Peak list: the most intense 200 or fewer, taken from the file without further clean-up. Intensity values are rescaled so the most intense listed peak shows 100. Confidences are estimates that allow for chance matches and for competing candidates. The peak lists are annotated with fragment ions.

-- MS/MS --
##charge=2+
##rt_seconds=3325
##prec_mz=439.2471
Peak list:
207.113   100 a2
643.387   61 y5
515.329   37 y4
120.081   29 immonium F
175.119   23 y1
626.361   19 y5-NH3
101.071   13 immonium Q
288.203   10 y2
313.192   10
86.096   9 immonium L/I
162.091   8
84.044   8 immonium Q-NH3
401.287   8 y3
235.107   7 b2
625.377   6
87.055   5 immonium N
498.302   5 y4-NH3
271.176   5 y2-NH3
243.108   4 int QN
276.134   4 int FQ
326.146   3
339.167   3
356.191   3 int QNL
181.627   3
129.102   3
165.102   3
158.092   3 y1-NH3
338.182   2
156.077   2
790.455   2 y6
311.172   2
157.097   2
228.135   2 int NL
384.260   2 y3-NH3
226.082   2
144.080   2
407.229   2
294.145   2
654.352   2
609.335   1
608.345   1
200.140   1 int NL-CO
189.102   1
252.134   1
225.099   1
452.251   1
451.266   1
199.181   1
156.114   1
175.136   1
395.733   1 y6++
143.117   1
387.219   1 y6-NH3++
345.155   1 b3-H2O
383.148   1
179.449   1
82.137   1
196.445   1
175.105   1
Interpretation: SFQNLLR (0.99)
PTMs: none; Formula: C39H64N12O11; Error: -2.4 ppm; Backbone bonds with an ion: 6 of 6; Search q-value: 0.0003; Measured neutral mass: 876.480 Da

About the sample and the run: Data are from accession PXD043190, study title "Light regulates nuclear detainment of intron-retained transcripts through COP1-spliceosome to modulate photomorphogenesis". Species of origin: Arabidopsis thaliana. Sample details: genotype: DCS2 overexpression (YFP tag); treatment: immunoprecipitation bait DCS2 (YFP tag). The sample was digested using trypsin. The measurements used Orbitrap Fusion as the mass spectrometer and HCD for fragmentation.